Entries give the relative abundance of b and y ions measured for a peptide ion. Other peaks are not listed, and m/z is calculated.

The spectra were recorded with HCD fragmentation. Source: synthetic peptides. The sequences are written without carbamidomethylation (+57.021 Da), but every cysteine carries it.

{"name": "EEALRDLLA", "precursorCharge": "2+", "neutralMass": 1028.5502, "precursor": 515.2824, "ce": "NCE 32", "x": [203.139, 259.092, 587.351, 599.315, 700.435, 714.342, 771.472, 827.426, 900.515, 940.510], "height": [40, 21, 23, 5, 26, 47, 91, 100, 9, 19], "label": ["y(2)", "b(2)", "y(5)", "b(5)", "y(6)", "b(6)", "y(7)", "b(7)", "y(8)", "b(8)"]}

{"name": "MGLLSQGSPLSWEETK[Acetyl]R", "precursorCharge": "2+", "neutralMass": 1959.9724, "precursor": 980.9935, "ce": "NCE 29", "x": [175.119, 189.069, 302.153, 345.224, 415.237, 446.272, 502.269, 575.315, 594.306, 687.349, 704.357, 773.878, 774.381, 890.437, 977.469, 1090.553, 1187.605, 1274.638, 1331.659, 1459.718, 1546.750, 1659.834], "height": [7, 15, 61, 3, 10, 9, 6, 10, 8, 2, 14, 4, 3, 20, 32, 6, 100, 22, 68, 19, 38, 2], "label": ["y(1)", "b(2)", "b(3)", "y(2)", "b(4)", "y(3)", "b(5)", "y(4)", "y(9)^2+", "b(7)", "y(5)", "y(13)^2+", "b(8)", "y(6)", "y(7)", "y(8)", "y(9)", "y(10)", "y(11)", "y(12)", "y(13)", "y(14)"]}

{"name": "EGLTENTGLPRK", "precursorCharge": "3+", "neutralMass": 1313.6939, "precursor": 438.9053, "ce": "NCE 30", "x": [147.113, 187.071, 200.637, 285.690, 303.214, 336.214, 393.235, 400.267, 457.756, 508.280, 513.351, 564.822, 570.372, 593.333, 671.420, 785.463, 914.505, 1015.553], "height": [4, 9, 9, 3, 4, 14, 39, 100, 42, 98, 15, 7, 67, 6, 38, 48, 8, 2], "label": ["y(1)", "b(2)", "y(3)^2+", "y(5)^2+", "y(2)", "y(6)^2+", "y(7)^2+", "y(3)", "y(8)^2+", "y(9)^2+", "y(4)", "y(10)^2+", "y(5)", "y(11)^2+", "y(6)", "y(7)", "y(8)", "y(9)"]}

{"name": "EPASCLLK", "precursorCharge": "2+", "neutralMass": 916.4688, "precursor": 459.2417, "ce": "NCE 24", "x": [147.113, 227.103, 260.197, 310.675, 346.194, 373.281, 394.720, 533.312, 620.344, 691.381], "height": [58, 1, 36, 3, 28, 21, 24, 50, 83, 100], "label": ["y(1)", "b(2)", "y(2)", "y(5)^2+", "y(6)^2+", "y(3)", "y(7)^2+", "y(4)", "y(5)", "y(6)"]}

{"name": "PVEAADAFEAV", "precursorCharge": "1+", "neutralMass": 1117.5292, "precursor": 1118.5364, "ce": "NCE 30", "x": [197.128, 326.171, 397.208, 468.245, 583.272, 654.309, 801.378, 930.420, 1001.457], "height": [45, 93, 100, 50, 97, 63, 24, 26, 9], "label": ["b(2)", "b(3)", "b(4)", "b(5)", "b(6)", "b(7)", "b(8)", "b(9)", "b(10)"]}

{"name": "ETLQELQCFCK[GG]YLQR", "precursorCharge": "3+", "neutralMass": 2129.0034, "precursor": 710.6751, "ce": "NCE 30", "x": [175.119, 231.098, 303.178, 344.182, 411.235, 416.262, 472.240, 491.250, 564.785, 579.325, 601.283, 644.800, 708.829, 765.371, 821.463, 829.893, 893.922, 950.464, 981.493, 1128.562, 1288.593, 1416.651, 1529.735], "height": [50, 36, 75, 6, 19, 66, 8, 29, 20, 100, 9, 67, 44, 79, 36, 69, 38, 34, 74, 42, 57, 12, 6], "label": ["y(1)", "b(2)", "y(2)", "b(3)", "y(5)^2+", "y(3)", "b(4)", "y(6)^2+", "y(7)^2+", "y(4)", "b(5)", "y(8)^2+", "y(9)^2+", "y(10)^2+", "y(5)", "y(11)^2+", "y(12)^2+", "y(13)^2+", "y(6)", "y(7)", "y(8)", "y(9)", "y(10)"]}

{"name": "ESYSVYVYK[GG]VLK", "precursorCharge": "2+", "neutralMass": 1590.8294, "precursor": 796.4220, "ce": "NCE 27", "x": [147.113, 217.082, 260.197, 359.265, 380.145, 467.177, 513.803, 563.337, 566.246, 601.403, 606.853, 688.385, 729.309, 731.901, 764.466, 828.377, 863.535, 1026.598, 1125.667, 1212.699, 1375.762, 1445.731], "height": [8, 7, 6, 6, 5, 7, 2, 2, 4, 11, 2, 9, 3, 2, 36, 1, 33, 100, 21, 26, 4, 1], "label": ["y(1)", "b(2)", "y(2)", "y(3)", "b(3)", "b(4)", "y(7)^2+", "y(8)^2+", "b(5)", "y(4)", "y(9)^2+", "y(10)^2+", "b(6)", "y(11)^2+", "y(5)", "b(7)", "y(6)", "y(7)", "y(8)", "y(9)", "y(10)", "b(11)"]}